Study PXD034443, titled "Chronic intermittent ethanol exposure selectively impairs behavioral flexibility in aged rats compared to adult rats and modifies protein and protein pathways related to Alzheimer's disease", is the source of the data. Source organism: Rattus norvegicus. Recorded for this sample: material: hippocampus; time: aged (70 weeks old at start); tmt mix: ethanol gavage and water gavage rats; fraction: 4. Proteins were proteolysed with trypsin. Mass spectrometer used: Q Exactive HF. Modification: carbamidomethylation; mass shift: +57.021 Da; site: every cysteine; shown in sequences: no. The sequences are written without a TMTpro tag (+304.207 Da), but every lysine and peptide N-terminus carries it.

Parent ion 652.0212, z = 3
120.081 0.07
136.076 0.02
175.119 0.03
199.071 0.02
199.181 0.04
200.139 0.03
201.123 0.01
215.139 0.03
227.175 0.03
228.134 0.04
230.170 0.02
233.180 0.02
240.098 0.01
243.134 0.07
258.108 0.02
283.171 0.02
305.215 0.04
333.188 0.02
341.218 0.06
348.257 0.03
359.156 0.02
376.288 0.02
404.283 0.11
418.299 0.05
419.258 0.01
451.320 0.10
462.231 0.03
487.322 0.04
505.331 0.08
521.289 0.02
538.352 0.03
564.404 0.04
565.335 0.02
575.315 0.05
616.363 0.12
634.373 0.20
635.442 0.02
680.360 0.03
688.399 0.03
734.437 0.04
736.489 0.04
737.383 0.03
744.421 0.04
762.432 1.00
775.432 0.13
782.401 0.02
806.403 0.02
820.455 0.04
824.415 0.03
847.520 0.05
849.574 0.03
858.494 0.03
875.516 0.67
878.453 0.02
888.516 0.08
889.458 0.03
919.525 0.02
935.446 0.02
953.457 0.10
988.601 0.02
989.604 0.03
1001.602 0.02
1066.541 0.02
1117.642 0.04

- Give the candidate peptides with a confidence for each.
  LM(ox)DGSEILSLLESAR (high, 99%)

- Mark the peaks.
  175.12 (y1); 305.22 (whole tag); 333.19 (y3); 418.30 (b1); 462.23 (y4); 565.34 (b2); 575.32 (y5); 616.36 (b3-CH4SO); 680.36 (b3); 688.40 (y6); 737.38 (b4); 775.43 (y7); 806.40 (b5-H2O); 824.42 (b5); 888.52 (y8); 889.46 (b6-CH4SO); 935.45 (b6-H2O); 953.46 (b6); 1001.60 (y9); 1066.54 (b7)

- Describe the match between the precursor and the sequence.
  Calculation gives m/z 652.0211, hence an error of +0.2 ppm.

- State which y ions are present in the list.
  y1, y3, y4, y5, y6, y7, y8 and y9.